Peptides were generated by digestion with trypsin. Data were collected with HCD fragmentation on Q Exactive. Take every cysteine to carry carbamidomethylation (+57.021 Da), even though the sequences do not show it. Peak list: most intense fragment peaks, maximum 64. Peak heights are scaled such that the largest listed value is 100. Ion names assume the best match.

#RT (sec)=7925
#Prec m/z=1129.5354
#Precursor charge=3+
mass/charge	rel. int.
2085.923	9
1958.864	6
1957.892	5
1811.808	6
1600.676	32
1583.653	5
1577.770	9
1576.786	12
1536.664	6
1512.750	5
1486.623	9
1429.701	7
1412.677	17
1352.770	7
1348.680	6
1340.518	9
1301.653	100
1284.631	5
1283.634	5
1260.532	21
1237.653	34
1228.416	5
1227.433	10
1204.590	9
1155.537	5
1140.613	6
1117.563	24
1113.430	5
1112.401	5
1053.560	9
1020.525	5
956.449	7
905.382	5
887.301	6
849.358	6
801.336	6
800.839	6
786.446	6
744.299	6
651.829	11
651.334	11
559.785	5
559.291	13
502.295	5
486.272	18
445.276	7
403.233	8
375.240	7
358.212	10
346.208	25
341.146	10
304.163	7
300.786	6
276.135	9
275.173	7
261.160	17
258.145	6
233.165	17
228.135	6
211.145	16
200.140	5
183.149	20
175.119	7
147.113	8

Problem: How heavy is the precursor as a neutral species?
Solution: The neutral mass is 3385.584 Da, from (m/z − 1.00728) × 3.

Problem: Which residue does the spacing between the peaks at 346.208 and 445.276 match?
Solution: The match is valine (V): gap 99.068, residue mass 99.068.

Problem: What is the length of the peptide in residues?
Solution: Residue count: 29.

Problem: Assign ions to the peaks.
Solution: 147.113 -> y1+, 183.149 -> int. PL-CO, 200.140 -> int. NL-CO, 211.145 -> int. PL, 228.135 -> int. NL, 233.165 -> a2+, 258.145 -> y2-NH3+, 261.160 -> b2+, 275.173 -> y2+, 276.135 -> int. FQ, 341.146 -> int. PEN, 346.208 -> y3+, 358.212 -> int. PLF, 445.276 -> y4+, 486.272 -> int. PLFQ, 559.291 -> y10++, 651.334 -> y12++, 786.446 -> y7+, 800.839 -> b13++, 801.336 -> b13++ 13C, 849.358 -> b14++, 1020.525 -> y9+, 1117.563 -> y10+, 1204.590 -> y11+, 1237.653 -> y12-CH4SO+, 1260.532 -> b10+, 1283.634 -> y12-H2O+, 1284.631 -> y12-NH3+, 1301.653 -> y12+, 1412.677 -> y13-NH3+, 1429.701 -> y13+, 1486.623 -> b12+, 1536.664 -> b13-CH4SO+, 1576.786 -> y14+, 1583.653 -> b13-NH3+, 1600.676 -> b13+, 1957.892 -> b16+, 2085.923 -> b17+

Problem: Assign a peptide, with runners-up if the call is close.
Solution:
1) FILDGWHEM[+15.9949]DPENPLFQPSPSM[+15.9949]NNLVAQK (prob. 99%)